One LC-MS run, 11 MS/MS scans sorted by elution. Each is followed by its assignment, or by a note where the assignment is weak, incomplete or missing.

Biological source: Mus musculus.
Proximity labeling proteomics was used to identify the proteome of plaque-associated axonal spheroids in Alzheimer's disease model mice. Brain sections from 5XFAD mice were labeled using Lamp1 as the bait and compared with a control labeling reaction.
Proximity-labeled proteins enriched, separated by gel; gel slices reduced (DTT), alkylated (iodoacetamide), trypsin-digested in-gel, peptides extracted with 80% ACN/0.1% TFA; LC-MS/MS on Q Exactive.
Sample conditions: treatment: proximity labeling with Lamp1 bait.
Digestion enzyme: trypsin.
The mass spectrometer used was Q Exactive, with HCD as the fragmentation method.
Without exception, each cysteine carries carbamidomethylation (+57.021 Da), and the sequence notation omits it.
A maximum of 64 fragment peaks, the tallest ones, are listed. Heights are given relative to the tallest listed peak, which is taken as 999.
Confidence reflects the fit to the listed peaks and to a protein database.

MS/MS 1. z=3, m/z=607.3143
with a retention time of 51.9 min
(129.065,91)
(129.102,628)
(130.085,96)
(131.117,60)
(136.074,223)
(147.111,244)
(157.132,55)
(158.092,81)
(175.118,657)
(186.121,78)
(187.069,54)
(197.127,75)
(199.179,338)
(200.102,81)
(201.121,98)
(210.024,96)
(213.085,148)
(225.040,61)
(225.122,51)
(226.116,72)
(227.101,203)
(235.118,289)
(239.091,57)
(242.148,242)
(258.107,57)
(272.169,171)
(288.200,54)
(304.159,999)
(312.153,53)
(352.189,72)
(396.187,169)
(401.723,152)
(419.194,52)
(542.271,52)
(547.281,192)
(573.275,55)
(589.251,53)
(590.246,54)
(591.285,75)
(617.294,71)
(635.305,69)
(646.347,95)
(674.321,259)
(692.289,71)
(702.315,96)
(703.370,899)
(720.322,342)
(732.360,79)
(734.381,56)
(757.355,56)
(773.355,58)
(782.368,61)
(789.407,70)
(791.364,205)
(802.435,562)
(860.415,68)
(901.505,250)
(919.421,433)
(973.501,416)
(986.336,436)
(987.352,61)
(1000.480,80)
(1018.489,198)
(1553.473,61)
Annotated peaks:
ion	m/z
y1-NH3	158.092
y1	175.118
int(AQ)	200.102
int(PQ)	226.116
b2	235.118
y2	304.159
y6²⁺	352.189
b7²⁺	396.187
y7²⁺	401.723
y4	547.281
b5-H2O	573.275
b5	591.285
y5	646.347
b6-H2O	702.315
y6	703.370
b6	720.322
b7-H2O	773.355
b7	791.364
y7	802.435
y8	901.505
b8	919.421
b9-H2O	1000.480
b9	1018.489
Top hit: HPQVQ[Deamidated]EAQVVGVKDER
Certainty: 0.75
Not ruled out: HPQ[Deamidated]VQEAQVVGVKDER, 0.20
Same sequence; the site is what is uncertain.

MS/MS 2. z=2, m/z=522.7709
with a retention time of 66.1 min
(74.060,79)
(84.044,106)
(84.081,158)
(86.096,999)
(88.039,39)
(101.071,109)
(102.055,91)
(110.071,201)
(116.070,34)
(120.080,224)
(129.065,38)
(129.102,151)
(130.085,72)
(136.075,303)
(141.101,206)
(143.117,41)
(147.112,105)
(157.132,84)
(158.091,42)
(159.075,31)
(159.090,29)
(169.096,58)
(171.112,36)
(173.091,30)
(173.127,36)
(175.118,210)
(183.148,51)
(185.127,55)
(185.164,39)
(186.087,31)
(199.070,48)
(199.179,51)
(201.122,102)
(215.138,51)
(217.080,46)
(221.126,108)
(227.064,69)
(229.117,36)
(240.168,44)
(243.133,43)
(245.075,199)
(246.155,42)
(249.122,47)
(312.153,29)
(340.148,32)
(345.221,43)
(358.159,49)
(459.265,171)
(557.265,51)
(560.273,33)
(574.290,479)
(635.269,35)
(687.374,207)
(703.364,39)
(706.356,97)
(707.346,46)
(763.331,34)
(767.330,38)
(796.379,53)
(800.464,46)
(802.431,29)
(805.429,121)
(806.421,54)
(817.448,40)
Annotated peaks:
ion	m/z
imm E-H2O	84.044
imm L/I	86.096
imm D	88.039
a1	102.055
int(VA-CO)	143.117
y1-NH3	158.091
int(VA)	171.112
y1	175.118
int(DL-CO)	201.122
a2	217.080
b2-H2O	227.064
int(DL)	229.117
b2	245.075
y2	246.155
b3-H2O	340.148
y3	345.221
b3	358.159
y4	459.265
y5-NH3	557.265
y5	574.290
y6	687.374
y7	800.464
Top hit: EDLLN[Deamidated]NVAR
Certainty: 0.98
Not ruled out: none
Precursor error: +2.4 ppm | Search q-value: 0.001 | Residues whose order the peaks leave open: E1-D2

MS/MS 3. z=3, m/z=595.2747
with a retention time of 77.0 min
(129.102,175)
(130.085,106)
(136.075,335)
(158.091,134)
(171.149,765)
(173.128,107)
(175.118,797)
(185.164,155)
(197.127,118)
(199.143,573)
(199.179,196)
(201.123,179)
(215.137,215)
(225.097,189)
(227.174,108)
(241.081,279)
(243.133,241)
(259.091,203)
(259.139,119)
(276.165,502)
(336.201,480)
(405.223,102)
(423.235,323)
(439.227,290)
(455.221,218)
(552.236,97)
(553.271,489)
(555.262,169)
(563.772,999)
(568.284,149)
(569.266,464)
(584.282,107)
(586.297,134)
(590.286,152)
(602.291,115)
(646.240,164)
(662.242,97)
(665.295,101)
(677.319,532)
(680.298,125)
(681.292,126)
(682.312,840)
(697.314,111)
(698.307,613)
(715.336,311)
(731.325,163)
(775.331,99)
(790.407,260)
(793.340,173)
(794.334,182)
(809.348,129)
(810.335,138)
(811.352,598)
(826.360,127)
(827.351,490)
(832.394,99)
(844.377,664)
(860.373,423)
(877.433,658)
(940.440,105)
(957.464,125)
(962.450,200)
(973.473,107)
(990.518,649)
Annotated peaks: no assignments
Top hit: not identified

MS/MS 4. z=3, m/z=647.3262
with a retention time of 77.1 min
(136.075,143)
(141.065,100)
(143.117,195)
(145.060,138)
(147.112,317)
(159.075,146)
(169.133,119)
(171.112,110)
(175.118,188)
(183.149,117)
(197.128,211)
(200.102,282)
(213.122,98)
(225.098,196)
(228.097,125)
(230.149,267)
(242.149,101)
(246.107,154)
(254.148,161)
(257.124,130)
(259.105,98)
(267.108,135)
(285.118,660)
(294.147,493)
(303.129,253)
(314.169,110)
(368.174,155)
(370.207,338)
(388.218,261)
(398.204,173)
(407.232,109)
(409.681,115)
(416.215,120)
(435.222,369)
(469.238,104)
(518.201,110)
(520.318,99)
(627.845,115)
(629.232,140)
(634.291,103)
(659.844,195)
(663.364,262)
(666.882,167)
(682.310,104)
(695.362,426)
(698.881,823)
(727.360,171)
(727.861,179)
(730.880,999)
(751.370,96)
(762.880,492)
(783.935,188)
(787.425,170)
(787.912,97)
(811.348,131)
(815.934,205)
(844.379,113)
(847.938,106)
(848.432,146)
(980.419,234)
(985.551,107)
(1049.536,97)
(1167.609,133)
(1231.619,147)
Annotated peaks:
ion	m/z
b2	145.060
y1	147.112
b3-H2O	228.097
y2-CH4SO	230.149
int(GIA)	242.149
b3	246.107
b4-H2O	285.118
y2	294.147
b4	303.129
a5	388.218
b5-H2O	398.204
y3	407.232
b5	416.215
b6-H2O	469.238
y4	520.318
y12-CH4SO²⁺	695.362
y12²⁺	727.360
y12²⁺ M+1	727.861
y13-CH4SO²⁺	730.880
y13²⁺	762.880
y15-CH4SO²⁺	815.934
y15²⁺	847.938
y15²⁺ M+1	848.432
Top hit: SGTGIAAM[Dioxidation]SVMRPELIM[Oxidation]K
Certainty: 0.45
Not ruled out: SGTGIAAMSVM[Dioxidation]RPELIM[Oxidation]K, 0.40
Same sequence; the site is what is uncertain.

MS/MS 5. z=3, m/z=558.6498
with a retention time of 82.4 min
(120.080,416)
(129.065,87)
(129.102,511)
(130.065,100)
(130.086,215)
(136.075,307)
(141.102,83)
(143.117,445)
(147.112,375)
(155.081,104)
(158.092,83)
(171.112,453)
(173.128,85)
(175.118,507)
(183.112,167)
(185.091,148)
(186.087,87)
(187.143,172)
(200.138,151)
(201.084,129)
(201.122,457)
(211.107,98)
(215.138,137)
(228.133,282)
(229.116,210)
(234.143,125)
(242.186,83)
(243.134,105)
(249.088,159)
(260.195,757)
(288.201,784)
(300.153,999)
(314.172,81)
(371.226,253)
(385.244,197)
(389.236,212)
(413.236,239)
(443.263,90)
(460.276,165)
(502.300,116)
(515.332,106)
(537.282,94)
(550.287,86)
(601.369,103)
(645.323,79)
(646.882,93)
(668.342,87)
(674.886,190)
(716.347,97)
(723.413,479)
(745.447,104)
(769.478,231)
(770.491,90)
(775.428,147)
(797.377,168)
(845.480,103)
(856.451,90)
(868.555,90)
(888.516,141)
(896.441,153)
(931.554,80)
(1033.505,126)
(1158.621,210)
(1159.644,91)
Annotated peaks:
ion	m/z
y1-NH3	158.092
y1	175.118
a2	201.122
b2-H2O	211.107
b2	229.116
y2	288.201
int(VVD)	314.172
int(TAVV)	371.226
y4	502.300
b11²⁺	537.282
y5	601.369
y13²⁺	674.886
y14²⁺	723.413
Top hit: VEPGPR[Methyl]PPGTAVVDLR
Certainty: 0.35
Not ruled out: none

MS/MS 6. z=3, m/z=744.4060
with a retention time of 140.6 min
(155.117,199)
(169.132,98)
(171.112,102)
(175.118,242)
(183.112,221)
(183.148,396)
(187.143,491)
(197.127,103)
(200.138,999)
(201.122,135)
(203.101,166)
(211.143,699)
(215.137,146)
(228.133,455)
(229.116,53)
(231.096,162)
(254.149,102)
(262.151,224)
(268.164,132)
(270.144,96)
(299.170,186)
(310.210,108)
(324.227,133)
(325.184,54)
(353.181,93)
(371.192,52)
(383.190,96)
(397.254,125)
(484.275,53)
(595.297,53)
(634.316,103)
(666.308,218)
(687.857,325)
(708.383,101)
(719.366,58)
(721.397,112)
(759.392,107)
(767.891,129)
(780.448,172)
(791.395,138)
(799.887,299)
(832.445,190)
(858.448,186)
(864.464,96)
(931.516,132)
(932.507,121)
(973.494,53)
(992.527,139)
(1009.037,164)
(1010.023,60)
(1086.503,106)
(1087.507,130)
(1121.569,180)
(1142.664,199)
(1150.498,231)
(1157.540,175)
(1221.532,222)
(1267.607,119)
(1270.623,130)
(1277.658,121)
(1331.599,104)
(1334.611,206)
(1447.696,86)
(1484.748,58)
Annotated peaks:
ion	m/z
y1	175.118
a2	183.148
b2	211.143
int(LPG)	268.164
b3	310.210
int(PIL)	324.227
y11²⁺	666.308
y6	721.397
y14-CH4SO²⁺	767.891
y14²⁺	799.887
y7	858.448
y9	1087.507
y11-CH4SO	1267.607
y11	1331.599
Top hit: IPVPILPGLPM[Oxidation]NN[Deamidated]HGNYIVR
Certainty: 0.75
Not ruled out: IPVPILPGLPM[Oxidation]N[Deamidated]NHGNYIVR, 0.15
Same sequence; the site is what is uncertain.

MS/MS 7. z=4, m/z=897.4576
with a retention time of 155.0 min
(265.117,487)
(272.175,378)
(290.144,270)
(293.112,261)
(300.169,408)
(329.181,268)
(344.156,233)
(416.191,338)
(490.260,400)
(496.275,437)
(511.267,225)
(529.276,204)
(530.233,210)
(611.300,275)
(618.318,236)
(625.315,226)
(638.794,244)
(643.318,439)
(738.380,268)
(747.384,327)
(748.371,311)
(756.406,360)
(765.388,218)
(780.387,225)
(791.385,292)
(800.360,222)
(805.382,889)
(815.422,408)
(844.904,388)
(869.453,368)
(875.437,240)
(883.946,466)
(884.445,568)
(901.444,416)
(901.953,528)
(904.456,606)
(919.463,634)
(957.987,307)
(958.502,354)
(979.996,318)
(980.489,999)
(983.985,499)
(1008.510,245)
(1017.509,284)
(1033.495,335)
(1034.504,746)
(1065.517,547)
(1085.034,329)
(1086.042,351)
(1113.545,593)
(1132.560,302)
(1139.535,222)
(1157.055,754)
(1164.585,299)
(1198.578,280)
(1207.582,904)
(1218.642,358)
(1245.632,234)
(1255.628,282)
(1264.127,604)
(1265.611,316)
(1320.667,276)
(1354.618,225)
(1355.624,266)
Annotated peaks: no assignments
Top hit: no peptide assigned

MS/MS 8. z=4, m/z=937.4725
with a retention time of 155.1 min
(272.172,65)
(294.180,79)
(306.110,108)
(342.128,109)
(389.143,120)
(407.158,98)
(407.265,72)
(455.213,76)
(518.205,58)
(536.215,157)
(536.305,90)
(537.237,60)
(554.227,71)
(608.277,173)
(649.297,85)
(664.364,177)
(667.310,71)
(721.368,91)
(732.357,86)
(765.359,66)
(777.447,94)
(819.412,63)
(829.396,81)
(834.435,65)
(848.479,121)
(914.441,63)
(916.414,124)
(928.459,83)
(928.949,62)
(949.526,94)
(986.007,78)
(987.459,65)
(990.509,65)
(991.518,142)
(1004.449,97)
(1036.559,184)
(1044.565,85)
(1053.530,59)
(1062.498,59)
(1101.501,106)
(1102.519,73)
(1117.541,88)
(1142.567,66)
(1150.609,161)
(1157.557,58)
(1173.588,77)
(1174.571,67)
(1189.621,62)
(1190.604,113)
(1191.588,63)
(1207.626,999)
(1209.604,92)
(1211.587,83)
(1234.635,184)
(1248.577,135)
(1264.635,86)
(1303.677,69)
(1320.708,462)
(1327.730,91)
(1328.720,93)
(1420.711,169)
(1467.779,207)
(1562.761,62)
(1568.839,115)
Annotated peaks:
ion	m/z
y7	819.412
y17²⁺	986.007
b9	1004.449
b10-CH4SO	1053.530
b10	1117.541
y10	1142.567
y21-NH3²⁺	1191.588
y22²⁺	1264.635
Top hit: LQSQM[Oxidation]SGQQLVEQSNVVLSTLWESHVTQSQVEK as its M+3 isotope
Certainty: 0.40
Not ruled out: none

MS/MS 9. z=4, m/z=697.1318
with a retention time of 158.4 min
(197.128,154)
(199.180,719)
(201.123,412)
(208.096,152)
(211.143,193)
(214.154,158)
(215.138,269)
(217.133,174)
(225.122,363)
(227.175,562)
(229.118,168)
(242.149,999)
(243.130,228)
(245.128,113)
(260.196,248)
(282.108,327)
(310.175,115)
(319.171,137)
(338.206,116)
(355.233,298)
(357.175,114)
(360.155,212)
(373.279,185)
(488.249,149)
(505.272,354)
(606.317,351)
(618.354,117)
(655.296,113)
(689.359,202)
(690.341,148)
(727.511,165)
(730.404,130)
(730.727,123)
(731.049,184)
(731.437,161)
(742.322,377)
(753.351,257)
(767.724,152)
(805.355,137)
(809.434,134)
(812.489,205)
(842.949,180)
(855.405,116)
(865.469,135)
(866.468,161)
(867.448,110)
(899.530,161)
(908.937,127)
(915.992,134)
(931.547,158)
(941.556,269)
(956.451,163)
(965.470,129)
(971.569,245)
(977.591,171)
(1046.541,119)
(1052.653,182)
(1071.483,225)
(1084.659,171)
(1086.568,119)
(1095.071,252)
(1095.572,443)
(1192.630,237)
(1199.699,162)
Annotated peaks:
ion	m/z
a2	214.154
b2-NH3	225.122
b2	242.149
y2	260.196
b3-NH3	338.206
b3	355.233
int(DLQ)	357.175
int(PFD)	360.155
y3	373.279
int(PFDK)	488.249
y6	727.511
y14-NH3²⁺	842.949
y8	971.569
y17²⁺	1046.541
y9	1084.659
y18-NH3²⁺	1086.568
y18²⁺	1095.071
y18²⁺ M+1	1095.572
Top hit: LQLLEPFDKW[Oxidation]DGKDLEDLQILIK
Certainty: 0.30
Not ruled out: none

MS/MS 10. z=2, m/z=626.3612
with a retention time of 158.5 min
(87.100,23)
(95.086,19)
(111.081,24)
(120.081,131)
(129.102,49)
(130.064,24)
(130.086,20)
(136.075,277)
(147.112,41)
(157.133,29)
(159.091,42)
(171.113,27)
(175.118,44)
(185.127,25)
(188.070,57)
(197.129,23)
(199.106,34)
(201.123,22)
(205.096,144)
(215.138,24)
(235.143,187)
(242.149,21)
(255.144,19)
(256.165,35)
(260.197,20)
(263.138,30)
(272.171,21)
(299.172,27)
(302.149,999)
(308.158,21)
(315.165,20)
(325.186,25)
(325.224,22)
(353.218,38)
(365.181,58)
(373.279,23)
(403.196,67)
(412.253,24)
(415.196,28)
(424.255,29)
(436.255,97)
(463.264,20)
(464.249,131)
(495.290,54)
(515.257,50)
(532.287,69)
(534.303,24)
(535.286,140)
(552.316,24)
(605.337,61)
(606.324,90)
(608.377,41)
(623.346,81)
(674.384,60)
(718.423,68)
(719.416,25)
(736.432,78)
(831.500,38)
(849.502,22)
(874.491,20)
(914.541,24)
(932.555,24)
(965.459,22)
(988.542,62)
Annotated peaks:
ion	m/z
int(AI-CO)	157.133
imm W	159.091
int(VA)	171.113
int(AI)	185.127
int(PV)	197.129
int(TP)	199.106
y1	205.096
int(IT)	215.138
int(VAA)	242.149
int(VGV)	256.165
int(GVAA)	299.172
y2	302.149
b3-NH3	308.158
b3	325.186
int(PVGV)	353.218
b4-NH3	365.181
y3	403.196
int(PVGVA)	424.255
b5-H2O	463.264
b5-NH3	464.249
int(PVGVAA)	495.290
b6-H2O	534.303
b6-NH3	535.286
b6	552.316
b7-H2O	605.337
b7-NH3	606.324
b7	623.346
b8-H2O	718.423
b8	736.432
b9-H2O	831.500
b10-H2O	932.555
Top hit: QPVGVAAIITPW
Certainty: 0.99
Not ruled out: none
Precursor error: +4.4 ppm | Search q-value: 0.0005 | Residues whose order the peaks leave open: Q1-V3, G4-A6

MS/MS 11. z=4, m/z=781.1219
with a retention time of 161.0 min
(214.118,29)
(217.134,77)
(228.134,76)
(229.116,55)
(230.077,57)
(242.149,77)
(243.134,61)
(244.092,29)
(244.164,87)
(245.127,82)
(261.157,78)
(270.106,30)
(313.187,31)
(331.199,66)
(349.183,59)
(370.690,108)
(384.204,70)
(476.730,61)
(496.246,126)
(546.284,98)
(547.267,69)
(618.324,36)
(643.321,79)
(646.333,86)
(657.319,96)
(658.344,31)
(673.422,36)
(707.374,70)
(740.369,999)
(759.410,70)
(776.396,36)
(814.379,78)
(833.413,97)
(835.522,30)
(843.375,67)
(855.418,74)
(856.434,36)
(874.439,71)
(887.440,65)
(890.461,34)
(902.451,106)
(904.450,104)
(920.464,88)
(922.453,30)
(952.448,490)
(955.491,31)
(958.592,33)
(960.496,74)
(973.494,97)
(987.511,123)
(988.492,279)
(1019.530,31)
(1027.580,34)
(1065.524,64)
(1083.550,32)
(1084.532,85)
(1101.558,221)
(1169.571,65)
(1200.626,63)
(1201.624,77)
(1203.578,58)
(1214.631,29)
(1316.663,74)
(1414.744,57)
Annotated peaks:
ion	m/z
int(VN)	214.118
int(NL)	228.134
int(LD)	229.116
int(DN)	230.077
y2-NH3	245.127
int(VNV)	313.187
y3	349.183
y6²⁺	370.690
b3	384.204
y8²⁺	476.730
y4	496.246
b4	547.267
y5	643.321
b5	646.333
b12²⁺	707.374
y6	740.369
b6	759.410
b7-H2O	856.434
b7	874.439
y8	952.448
a8	960.496
b8	988.492
y9	1065.524
b9-H2O	1083.550
b9-NH3	1084.532
b9	1101.558
b10	1200.626
b10 M+1	1201.624
Top hit: VFHYVLDNLVNVM[Oxidation]N[Deamidated]GYCLPDPFFSSR as its M+1 isotope
Certainty: 0.70
Not ruled out: VFHYVLDNLVN[Deamidated]VM[Oxidation]NGYCLPDPFFSSR as its M+1 isotope, 0.20